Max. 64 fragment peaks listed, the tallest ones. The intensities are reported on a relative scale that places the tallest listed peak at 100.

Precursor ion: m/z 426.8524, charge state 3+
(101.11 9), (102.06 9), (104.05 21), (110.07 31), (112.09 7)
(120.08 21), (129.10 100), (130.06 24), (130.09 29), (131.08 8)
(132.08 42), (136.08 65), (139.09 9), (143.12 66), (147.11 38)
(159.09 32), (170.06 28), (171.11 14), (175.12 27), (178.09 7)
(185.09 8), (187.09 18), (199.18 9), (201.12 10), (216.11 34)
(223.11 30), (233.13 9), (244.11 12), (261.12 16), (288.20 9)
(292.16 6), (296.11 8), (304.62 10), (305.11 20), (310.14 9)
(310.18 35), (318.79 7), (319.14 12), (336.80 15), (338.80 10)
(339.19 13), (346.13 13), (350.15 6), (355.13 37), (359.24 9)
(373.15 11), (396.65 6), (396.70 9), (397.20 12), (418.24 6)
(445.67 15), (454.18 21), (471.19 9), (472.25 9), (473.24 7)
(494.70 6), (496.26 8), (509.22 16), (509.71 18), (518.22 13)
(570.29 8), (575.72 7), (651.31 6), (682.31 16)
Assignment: GWKPSDPYYK plus a calcium ion in place of two protons (+37.947 Da), site not determined (prob. 90%)
Neutral mass: 1277.535 Da
Annotated peaks: y1-H2O = 129.10, imm Y = 136.08, y1 = 147.11, b6²⁺ = 355.13, y2 = 310.18, a2 = 216.11, imm W = 159.09, y1-NH3 = 130.09, y7²⁺ = 454.18, y8-NH3²⁺ = 509.71, y8-H2O²⁺ = 509.22, y7-NH3²⁺ = 445.67, y8²⁺ = 518.22, b6-H2O²⁺ = 346.13, b2 = 244.11, imm K = 101.11, y4 = 570.29, y3 = 473.24, y2-H2O = 292.16, y6-H2O²⁺ = 396.65

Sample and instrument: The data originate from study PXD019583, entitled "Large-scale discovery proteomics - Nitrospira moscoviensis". This one is from Nitrospira moscoviensis. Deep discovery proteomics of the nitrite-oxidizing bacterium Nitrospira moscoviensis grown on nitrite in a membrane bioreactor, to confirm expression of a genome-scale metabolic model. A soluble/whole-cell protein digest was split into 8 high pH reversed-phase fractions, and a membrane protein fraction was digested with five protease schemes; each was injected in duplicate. The sample: run type: fraction series; strain: M-1; genome: NZ_CP011801.1; material: cells; medium: NOB mineral salts medium with nitrite; setting: membrane bioreactor, steady state; extract: soluble protein fraction, high pH reversed-phase fractionated; fraction: high pH fraction 3. Digestion enzyme: trypsin. Instrument used: Q Exactive.